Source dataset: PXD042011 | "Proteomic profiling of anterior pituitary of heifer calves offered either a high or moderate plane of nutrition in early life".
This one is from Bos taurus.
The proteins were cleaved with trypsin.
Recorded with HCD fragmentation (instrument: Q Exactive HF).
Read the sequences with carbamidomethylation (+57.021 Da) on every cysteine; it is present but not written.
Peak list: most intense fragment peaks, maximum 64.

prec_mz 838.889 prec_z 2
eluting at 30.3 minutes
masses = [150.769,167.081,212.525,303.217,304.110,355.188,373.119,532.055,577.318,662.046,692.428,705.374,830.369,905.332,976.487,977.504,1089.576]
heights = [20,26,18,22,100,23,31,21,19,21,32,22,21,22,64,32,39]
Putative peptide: CPDNTLGVDCIERK (probable)
Molecular formula: C67H113N21O25S2
Monoisotopic mass: 1675.7658 Da
Bonds covered: 5 of 13
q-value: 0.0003
Residues whose order the peaks leave open: C1-D3, N4-T5, G7-D9, C10-E12, R13-K14
Fragment matches: 303.217 y2, 373.119 b3, 705.374 y5, 976.487 y8, 1089.576 y9